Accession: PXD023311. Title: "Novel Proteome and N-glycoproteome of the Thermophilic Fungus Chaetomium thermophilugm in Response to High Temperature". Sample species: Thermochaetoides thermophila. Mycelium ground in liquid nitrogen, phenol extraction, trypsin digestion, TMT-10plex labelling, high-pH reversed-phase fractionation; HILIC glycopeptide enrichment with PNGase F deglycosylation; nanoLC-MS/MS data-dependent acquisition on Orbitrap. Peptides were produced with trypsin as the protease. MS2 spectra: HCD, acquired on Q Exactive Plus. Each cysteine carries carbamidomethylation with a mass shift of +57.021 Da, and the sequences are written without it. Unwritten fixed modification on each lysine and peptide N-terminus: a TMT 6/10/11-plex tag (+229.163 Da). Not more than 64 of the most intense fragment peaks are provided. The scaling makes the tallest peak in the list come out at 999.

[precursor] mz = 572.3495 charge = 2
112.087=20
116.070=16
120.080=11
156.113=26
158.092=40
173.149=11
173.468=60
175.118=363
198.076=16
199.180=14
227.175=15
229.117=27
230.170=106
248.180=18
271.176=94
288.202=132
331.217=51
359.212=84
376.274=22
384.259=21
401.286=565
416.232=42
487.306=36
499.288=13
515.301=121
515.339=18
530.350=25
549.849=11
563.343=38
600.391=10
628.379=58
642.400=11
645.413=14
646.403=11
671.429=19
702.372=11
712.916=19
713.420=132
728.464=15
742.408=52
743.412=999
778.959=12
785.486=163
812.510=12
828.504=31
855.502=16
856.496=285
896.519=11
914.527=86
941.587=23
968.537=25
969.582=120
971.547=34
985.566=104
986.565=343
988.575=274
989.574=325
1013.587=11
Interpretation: EGVLDILR
Estimated probability: 99%
Could also be: none
Modified residues: only the fixed ones
Chemical formula: C48[13C]4H91N12[15N]O15
Calculated mass: 1142.6862 Da
Explained intensity: 67%
Cleavages seen: 7 of 7
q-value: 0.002
Residues the ladder does not order: none
Ion assignments: b5 (743.412); y3 (401.286); y1 (175.118); b6 (856.496); y7 (785.486); y2 (288.202); b3 (515.301); b7 (969.582); whole tag (230.170); y2-NH3 (271.176); b1 (359.212); b4 (628.379); a1 (331.217); b2 (416.232); y1-NH3 (158.092); p-H2O(2+) (563.343); a3 (487.306); a6 (828.504); int LD (229.117); a7 (941.587); y3-NH3 (384.259); R-NH3 immonium (112.087); int IL (227.175); y6 (728.464); int IL-CO (199.180); y4-NH3 (499.288); a4 (600.391)